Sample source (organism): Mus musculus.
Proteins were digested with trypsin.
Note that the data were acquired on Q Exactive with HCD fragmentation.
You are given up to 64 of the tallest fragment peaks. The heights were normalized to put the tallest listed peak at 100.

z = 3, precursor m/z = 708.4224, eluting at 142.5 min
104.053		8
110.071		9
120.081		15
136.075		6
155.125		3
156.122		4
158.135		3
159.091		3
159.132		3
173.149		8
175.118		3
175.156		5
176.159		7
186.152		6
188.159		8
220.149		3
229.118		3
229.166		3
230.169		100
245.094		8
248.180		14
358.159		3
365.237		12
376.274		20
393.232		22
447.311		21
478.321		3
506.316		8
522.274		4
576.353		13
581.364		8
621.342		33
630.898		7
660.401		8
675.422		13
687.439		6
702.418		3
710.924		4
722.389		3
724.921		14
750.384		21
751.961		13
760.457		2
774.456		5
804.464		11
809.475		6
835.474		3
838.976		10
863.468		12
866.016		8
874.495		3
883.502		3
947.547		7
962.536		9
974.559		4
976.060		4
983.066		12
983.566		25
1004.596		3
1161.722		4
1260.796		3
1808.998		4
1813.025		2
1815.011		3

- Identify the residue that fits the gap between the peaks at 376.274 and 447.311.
  Delta = 71.037; match: alanine (A) (residue mass 71.037).

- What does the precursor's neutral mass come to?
  A neutral mass of 2122.245 Da follows from (m/z − 1.00728) × 3.

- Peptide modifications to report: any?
  Yes, the peptide is modified: a TMT 6/10/11-plex tag on the N-terminus, a TMT 6/10/11-plex tag on K7 and a TMT 6/10/11-plex tag on K12.

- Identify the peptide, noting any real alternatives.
  [TMT6plex]-YLDEIVK[TMT6plex]EVEAK[TMT6plex]
Confidence: confident, 99%

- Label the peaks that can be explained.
  376.274 -> y1, 447.311 -> y2, 576.353 -> y3, 675.422 -> y4, 804.464 -> y5, 1161.722 -> y6, 581.364 -> y6^2, 1260.796 -> y7, 630.898 -> y7^2, 687.439 -> y8^2, 751.961 -> y9^2, 809.475 -> y10^2, 866.016 -> y11^2, 393.232 -> b1, 506.316 -> b2, 621.342 -> b3, 750.384 -> b4, 863.468 -> b5, 962.536 -> b6, 660.401 -> b7^2, 724.921 -> b8^2, 774.456 -> b9^2, 838.976 -> b10^2, 874.495 -> b11^2, 365.237 -> a1, 478.321 -> a2, 722.389 -> a4, 835.474 -> a5, 702.418 -> precursor-18^3, 229.118 -> int(LD), 358.159 -> int(LDE), 136.075 -> imm(Y), 230.169 -> intact tag

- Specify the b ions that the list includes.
  b1, b2, b3, b4, b5, b6, b7, b8, b9, b10 and b11.

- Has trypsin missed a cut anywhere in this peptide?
  Uncut after K7; total 1.

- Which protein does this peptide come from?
  Nucleoprotein TPR (Tpr, F6ZDS4), residues 496 to 507.

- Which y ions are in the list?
  y1, y2, y3, y4, y5, y6, y7, y8, y9, y10 and y11.